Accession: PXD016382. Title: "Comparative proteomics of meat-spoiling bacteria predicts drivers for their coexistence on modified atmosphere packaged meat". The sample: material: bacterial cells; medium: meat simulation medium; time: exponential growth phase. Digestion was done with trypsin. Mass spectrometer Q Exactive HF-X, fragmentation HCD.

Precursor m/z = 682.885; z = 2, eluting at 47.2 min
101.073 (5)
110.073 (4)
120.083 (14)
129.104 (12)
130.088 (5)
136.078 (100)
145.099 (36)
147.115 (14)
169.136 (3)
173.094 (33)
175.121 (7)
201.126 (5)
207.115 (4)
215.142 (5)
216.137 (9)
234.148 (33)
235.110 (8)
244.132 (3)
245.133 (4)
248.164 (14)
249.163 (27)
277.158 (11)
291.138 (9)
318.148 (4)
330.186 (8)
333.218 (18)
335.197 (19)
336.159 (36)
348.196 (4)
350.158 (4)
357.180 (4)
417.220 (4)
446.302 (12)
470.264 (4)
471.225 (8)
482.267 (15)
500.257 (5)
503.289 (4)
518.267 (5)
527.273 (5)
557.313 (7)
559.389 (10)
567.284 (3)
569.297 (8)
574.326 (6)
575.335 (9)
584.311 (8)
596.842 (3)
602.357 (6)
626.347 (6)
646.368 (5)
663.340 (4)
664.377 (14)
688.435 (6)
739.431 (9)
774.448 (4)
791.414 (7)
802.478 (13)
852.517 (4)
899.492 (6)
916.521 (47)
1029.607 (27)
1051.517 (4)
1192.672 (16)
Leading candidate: TAYLNNELLVSK, near certain, 99%
Modified residues: none | Molecular formula: C61H101N15O20 | Theoretical neutral mass: 1363.7347 Da | Share of listed intensity explained: 67% | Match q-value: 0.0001 | Order taken from the database: T1-A2
Peak assignments:
129.104 y1-18
130.088 y1-17
136.078 Imm-Y
145.099 a2
147.115 y1
173.094 b2
207.115 AY-28 internal
216.137 y2-18
234.148 y2
235.110 AY internal
249.163 YL-28 internal
277.158 YL internal
318.148 b3-18
333.218 y3
336.159 b3
348.196 AYL internal
357.180 NEL internal
446.302 y4
470.264 NELL internal
471.225 LNNE internal
559.389 y5
596.842 y10^2
688.435 y6
802.478 y7
899.492 y8-17
916.521 y8
1029.607 y9
1192.672 y10
Further peaks fit a co-eluting peptide: VDADLIIVGAHSR/2 at m/z 683.39, with y1 175.121, y5 527.273, y6 626.347, y7 739.431, y8 852.517